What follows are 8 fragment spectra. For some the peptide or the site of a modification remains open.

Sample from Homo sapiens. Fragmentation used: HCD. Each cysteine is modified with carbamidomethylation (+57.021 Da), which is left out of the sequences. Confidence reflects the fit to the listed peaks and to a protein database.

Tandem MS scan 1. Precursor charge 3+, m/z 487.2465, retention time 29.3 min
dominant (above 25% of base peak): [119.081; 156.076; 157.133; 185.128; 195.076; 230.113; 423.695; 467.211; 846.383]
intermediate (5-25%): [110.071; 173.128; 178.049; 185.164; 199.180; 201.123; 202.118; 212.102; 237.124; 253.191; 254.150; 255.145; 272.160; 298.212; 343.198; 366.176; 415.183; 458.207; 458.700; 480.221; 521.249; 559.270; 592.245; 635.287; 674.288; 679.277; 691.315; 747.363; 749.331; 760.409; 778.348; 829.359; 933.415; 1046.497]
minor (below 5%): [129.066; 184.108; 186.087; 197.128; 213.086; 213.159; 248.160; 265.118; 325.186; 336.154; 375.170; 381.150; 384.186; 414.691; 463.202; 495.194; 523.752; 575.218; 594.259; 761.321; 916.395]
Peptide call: TQIALSPNNHEVH, probability 99%
From protein: Actin-related protein 2/3 complex subunit 1A (ARPC1A, Q92747); Protein positions: 21-33; Precursor neutral mass: 1458.718 Da; Order not fixed by the main ion series: T1-Q2
Peak identities: 156.076 = y1; 255.145 = y2; 384.186 = y3; 521.249 = y4; 635.287 = y5; 749.331 = y6; 375.170 = y6++; 846.383 = y7; 423.695 = y7++; 933.415 = y8; 467.211 = y8++; 1046.497 = y9; 523.752 = y9++; 559.270 = y10++; 230.113 = b2; 343.198 = b3; 366.176 = y3-H2O; 829.359 = y7-NH3; 414.691 = y7-H2O++; 415.183 = y7-NH3++; 916.395 = y8-NH3; 458.207 = y8-H2O++; 458.700 = y8-NH3++; 212.102 = b2-H2O; 213.086 = b2-NH3; 325.186 = b3-H2O; 202.118 = a2; 157.133 = int(IA-CO); 173.128 = int(LS-CO); 185.128 = int(IA); 201.123 = int(LS); 254.150 = int(ALS-H2O); 272.160 = int(ALS); 298.212 = int(IAL); 381.150 = int(NHE); 463.202 = int(PNNH); 480.221 = int(NHEV); 495.194 = int(NNHE); 592.245 = int(PNNHE); 691.315 = int(PNNHEV); 110.071 = imm. H

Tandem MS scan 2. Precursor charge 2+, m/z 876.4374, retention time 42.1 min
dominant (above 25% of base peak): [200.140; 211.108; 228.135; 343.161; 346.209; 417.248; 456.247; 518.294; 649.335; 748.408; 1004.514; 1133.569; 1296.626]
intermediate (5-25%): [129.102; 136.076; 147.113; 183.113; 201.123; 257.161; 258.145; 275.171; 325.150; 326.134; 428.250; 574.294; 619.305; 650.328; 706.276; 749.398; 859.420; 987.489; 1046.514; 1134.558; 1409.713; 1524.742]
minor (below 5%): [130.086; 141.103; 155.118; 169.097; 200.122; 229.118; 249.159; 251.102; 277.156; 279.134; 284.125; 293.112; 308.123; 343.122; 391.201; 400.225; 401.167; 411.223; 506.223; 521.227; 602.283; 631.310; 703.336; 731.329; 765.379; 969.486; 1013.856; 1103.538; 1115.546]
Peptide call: NLDIYEQQVMTAAQK, probability 99%
From protein: Biotinidase (BTD, P43251); Protein positions: 89-103; Precursor neutral mass: 1750.860 Da; Order not fixed by the main ion series: N1-L2
Peak identities: 147.113 = y1; 275.171 = y2; 346.209 = y3; 417.248 = y4; 518.294 = y5; 649.335 = y6; 748.408 = y7; 1004.514 = y9; 1133.569 = y10; 1296.626 = y11; 1409.713 = y12; 1524.742 = y13; 228.135 = b2; 343.161 = b3; 456.247 = b4; 619.305 = b5; 1103.538 = b9; 129.102 = y1-H2O; 130.086 = y1-NH3; 257.161 = y2-H2O; 258.145 = y2-NH3; 987.489 = y9-NH3; 1115.546 = y10-H2O; 211.108 = b2-NH3; 325.150 = b3-H2O; 326.134 = b3-NH3; 602.283 = b5-NH3; 731.329 = b6-NH3; 200.140 = a2; 428.250 = a4; 201.123 = int(LD-CO); 229.118 = int(LD); 249.159 = int(IY-CO); 277.156 = int(IY); 293.112 = int(YE); 521.227 = int(DIYE); 136.076 = imm. Y

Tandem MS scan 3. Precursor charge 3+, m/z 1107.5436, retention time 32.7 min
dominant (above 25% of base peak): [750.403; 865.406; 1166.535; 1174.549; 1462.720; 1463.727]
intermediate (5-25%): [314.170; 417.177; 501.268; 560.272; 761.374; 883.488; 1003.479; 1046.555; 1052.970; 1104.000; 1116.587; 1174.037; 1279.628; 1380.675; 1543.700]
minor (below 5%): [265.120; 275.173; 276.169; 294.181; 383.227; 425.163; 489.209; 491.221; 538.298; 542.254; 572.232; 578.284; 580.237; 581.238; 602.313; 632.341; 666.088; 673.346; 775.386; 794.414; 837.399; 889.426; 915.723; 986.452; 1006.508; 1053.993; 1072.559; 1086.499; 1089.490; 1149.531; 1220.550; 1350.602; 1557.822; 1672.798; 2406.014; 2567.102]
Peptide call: [Carbamyl]-QYQ[Deamidated]KWDKMRRALEYTIYNQELNETR, probability 50%; else [Carbamyl]-QYQKWDKMRRALEYTIYNQELNETR as its M+1 isotope, probability 30%; else [Carbamyl]-Q[Deamidated]YQKWDKMRRALEYTIYNQELNETR, probability 10%
From protein: Structural maintenance of chromosomes protein 3 (SMC3, Q9UQE7); Protein positions: 212-236; Precursor neutral mass: 3319.609 Da
Peak identities, assuming the first: 276.169 = y2; 632.341 = y5; 761.374 = y6; 889.426 = y7; 1003.479 = y8; 1166.535 = y9; 1279.628 = y10; 1380.675 = y11; 1672.798 = y13; 986.452 = y8-NH3; 1149.531 = y9-NH3

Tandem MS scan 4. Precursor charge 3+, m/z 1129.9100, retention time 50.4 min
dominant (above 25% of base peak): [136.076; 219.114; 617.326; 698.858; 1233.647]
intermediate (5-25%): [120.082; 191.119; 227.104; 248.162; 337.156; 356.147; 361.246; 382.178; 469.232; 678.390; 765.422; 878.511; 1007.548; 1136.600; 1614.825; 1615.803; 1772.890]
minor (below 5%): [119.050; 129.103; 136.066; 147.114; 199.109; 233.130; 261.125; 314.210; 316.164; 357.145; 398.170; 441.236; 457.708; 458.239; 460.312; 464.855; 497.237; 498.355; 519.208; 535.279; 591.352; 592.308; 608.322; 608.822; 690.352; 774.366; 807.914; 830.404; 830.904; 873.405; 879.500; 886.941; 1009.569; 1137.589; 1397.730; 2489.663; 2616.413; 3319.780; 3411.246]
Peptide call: EGGKPKVQVEYKGETKTFFPEEISSMVLTK as its M+1 isotope, probability 65%; else EGGKPKVQ[Deamidated]VEYKGETKTFFPEEISSMVLTK, probability 25%
Either deamidation, or the instrument picked a heavier isotope.
From protein: Heat shock-related 70 kDa protein 2 (HSPA2, P54652); Protein positions: 98-127; Precursor neutral mass: 3386.708 Da (M+1 peak)
Peak identities, assuming the first: 147.114 = y1; 248.162 = y2; 361.246 = y3; 460.312 = y4; 591.352 = y5; 678.390 = y6; 765.422 = y7; 878.511 = y8; 1007.548 = y9; 1136.600 = y10; 1233.647 = y11; 617.326 = y11++; 608.322 = b11++; 129.103 = y1-H2O; 199.109 = int(PE-CO); 227.104 = int(PE); 314.210 = int(VLT); 356.147 = int(PEE); 469.232 = int(PEEI); 120.082 = imm. F; 136.076 = imm. Y; 608.822 = b11++ isotope

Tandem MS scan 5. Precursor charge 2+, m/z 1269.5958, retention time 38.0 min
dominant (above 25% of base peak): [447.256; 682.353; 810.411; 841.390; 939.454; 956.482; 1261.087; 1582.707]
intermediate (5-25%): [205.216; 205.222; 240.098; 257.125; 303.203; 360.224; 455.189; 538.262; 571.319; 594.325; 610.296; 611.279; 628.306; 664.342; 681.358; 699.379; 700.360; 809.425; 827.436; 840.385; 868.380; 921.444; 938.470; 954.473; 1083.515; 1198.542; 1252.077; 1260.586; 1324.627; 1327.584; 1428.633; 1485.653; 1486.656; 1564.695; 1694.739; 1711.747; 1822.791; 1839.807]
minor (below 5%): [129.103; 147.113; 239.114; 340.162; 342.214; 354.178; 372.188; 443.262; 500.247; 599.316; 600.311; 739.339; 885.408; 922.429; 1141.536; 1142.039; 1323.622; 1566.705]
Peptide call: DQ[Deamidated]VKVKQEPGTEDEICSFSGGVK, probability 85%
From protein: E3 ubiquitin-protein ligase TRIM33 (TRIM33, Q9UPN9); Protein positions: 771-793; Precursor neutral mass: 2537.177 Da; Order not fixed by the main ion series: D1-K6, G21-V22
Peak identities: 147.113 = y1; 303.203 = y3; 360.224 = y4; 447.256 = y5; 594.325 = y6; 681.358 = y7; 841.390 = y8; 954.473 = y9; 1083.515 = y10; 1198.542 = y11; 1327.584 = y12; 1428.633 = y13; 1485.653 = y14; 1582.707 = y15; 1711.747 = y16; 1839.807 = y17; 129.103 = y1-H2O; 342.214 = y4-H2O; 1564.695 = y15-H2O; 1822.791 = y17-NH3; 1261.087 = precursor-NH3++; 1486.656 = y14 isotope

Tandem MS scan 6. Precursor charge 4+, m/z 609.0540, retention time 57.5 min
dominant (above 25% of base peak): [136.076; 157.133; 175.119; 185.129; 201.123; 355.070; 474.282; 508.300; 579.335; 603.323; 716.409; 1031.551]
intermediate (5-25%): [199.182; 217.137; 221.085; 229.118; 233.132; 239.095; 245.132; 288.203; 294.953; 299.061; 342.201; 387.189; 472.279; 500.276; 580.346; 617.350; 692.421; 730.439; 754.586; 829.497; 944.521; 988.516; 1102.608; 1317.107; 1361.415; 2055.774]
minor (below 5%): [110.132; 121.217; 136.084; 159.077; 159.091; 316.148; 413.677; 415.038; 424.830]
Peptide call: [Carbamyl]-EHLMEDYEKLASDLLEWIR, probability 90%
From protein: Alpha-actinin-4 (ACTN4, O43707); Protein positions: 292-310; Precursor neutral mass: 2432.187 Da; Order not fixed by the main ion series: E1-A11
Peak identities: 175.119 = y1; 288.203 = y2; 474.282 = y3; 603.323 = y4; 716.409 = y5; 829.497 = y6; 944.521 = y7; 1031.551 = y8; 316.148 = int(SDL); 342.201 = int(DLL); 387.189 = int(LASD); 136.076 = imm. Y; 159.091 = imm. W

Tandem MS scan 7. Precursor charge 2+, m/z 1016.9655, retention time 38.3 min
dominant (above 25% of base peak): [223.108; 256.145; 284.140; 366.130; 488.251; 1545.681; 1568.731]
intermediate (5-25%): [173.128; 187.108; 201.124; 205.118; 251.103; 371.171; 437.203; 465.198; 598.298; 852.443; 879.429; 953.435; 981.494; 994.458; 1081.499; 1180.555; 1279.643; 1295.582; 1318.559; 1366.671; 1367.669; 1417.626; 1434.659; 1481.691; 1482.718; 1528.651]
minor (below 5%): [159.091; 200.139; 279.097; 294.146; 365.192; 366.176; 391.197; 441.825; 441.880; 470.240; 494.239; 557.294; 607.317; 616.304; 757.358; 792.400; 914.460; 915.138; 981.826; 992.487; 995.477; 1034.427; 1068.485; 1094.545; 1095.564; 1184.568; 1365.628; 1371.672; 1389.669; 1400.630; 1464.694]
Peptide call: SYDVSDSGQLEHVQPWSV, probability 99%
From protein: ATP-dependent 6-phosphofructokinase, platelet type (PFKP, Q01813); Protein positions: 767-784; Precursor neutral mass: 2031.916 Da; Order not fixed by the main ion series: S1-Y2, G8-E11, S17-V18
Peak identities: 205.118 = y2; 391.197 = y3; 488.251 = y4; 616.304 = y5; 852.443 = y7; 1279.643 = y11; 1366.671 = y12; 1481.691 = y13; 1568.731 = y14; 251.103 = b2; 366.130 = b3; 465.198 = b4; 1318.559 = b12; 1417.626 = b13; 1545.681 = b14; 187.108 = y2-H2O; 470.240 = y4-H2O; 598.298 = y5-H2O; 1528.651 = b14-NH3; 223.108 = a2; 437.203 = a4; 256.145 = int(PW-CO); 279.097 = int(YD); 284.140 = int(PW); 365.192 = int(HVQ); 366.176 = int(EHV); 371.171 = int(PWS); 494.239 = int(EHVQ); 159.091 = imm. W; 1367.669 = y12 isotope

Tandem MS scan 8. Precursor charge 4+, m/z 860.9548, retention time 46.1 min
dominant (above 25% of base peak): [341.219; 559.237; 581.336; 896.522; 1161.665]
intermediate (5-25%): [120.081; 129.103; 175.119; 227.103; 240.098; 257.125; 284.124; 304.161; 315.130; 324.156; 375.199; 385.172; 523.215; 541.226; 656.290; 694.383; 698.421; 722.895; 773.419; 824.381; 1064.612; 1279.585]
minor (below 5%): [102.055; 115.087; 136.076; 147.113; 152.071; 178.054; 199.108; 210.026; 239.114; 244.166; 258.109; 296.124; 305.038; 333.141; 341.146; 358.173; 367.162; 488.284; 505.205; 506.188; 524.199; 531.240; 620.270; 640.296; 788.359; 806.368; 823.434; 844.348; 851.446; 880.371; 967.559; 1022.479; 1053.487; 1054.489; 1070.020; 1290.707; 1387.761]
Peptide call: [Acetyl]-KKEKSATRPSPSPERSSTGPEPPAPTPLLAER, probability 85%
From protein: Serine/arginine repetitive matrix protein 2 (SRRM2, Q9UQ35); Protein positions: 342-373; Precursor neutral mass: 3439.790 Da; Order not fixed by the main ion series: K1-S17, P25-T26, P27-L28
Peak identities: 175.119 = y1; 304.161 = y2; 375.199 = y3; 488.284 = y4; 698.421 = y6; 896.522 = y8; 967.559 = y9; 1064.612 = y10; 1161.665 = y11; 581.336 = y11++; 1290.707 = y12; 1387.761 = y13; 694.383 = y13++; 722.895 = y14++; 773.419 = y15++; 358.173 = y3-NH3; 851.446 = y17-H2O++; 199.108 = int(PT); 227.103 = int(PE); 284.124 = int(GPE); 324.156 = int(PEP); 333.141 = int(SSTG); 385.172 = int(TGPE); 102.055 = imm. E